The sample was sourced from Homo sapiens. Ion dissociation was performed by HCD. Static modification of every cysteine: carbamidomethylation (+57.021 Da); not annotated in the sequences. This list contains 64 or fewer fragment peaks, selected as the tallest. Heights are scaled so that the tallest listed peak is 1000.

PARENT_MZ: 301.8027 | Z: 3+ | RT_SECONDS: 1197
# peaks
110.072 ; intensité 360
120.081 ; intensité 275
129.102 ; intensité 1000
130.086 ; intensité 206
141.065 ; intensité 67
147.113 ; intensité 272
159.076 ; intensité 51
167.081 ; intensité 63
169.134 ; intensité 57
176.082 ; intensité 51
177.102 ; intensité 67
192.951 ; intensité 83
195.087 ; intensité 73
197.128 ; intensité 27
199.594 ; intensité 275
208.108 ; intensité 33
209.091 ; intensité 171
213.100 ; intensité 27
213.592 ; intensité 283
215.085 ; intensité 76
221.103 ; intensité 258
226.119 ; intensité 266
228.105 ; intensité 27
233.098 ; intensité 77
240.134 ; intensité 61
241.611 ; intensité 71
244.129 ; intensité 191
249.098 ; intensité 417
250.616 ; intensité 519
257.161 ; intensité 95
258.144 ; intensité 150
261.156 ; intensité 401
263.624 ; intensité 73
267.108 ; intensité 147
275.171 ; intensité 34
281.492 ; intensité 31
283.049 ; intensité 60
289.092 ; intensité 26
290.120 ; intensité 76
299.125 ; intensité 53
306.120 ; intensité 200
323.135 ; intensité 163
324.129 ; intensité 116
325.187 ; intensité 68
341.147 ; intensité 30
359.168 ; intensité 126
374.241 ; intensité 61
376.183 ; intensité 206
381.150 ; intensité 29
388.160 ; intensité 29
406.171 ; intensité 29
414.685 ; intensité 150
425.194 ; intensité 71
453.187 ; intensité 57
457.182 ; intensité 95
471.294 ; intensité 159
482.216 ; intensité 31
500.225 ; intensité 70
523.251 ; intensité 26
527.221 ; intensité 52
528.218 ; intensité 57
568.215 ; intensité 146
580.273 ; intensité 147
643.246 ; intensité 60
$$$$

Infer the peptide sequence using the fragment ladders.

The uncharged mass of the precursor at m/z 301.8027 (3+) is 902.386 Da.

y series (read from the C-terminus; start 19.018, water plus a proton):
y1 147.113: +128.095 = K
y2 261.156: +114.043 = N
y3 376.183: +115.027 = D
y4 523.251: +147.068 = F
y5 580.273: +57.022 = G
Intact peptide (MH+) less the final y ion: 323.12 = a gap consistent with H + W

Beginning at a proton (1.007), read the b ions from the N-terminus:
b ion 324.129: +323.122 = a gap consistent with H + W
b ion 381.150: +57.021 = G
b ion 528.218: +147.068 = F
b ion 643.246: +115.028 = D
MH+ minus water minus the last b ion: 242.14 = a gap consistent with E + L/I, or K + N

Combined: <323.122>GFDNK. These steps give only the mass of each gap.

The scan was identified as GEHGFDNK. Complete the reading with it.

GEH accounts for the 323.122 gap (calc. 323.123).
The peptide's calculated mass is 902.388 Da.

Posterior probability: 99%
Peak labels: 129.102 is y1-H2O, 261.156 is y2, 110.072 is imm H, 120.081 is imm F, 147.113 is y1, 376.183 is y3, 130.086 is y1-NH3, 306.120 is b3-H2O, 244.129 is y2-NH3, 414.685 is y7-H2O²⁺, 580.273 is y5, 359.168 is y6²⁺, 324.129 is b3, 457.182 is int(HGFD), 500.225 is a5, 643.246 is b6, 528.218 is b5, 159.076 is a2, 381.150 is b4, 523.251 is y4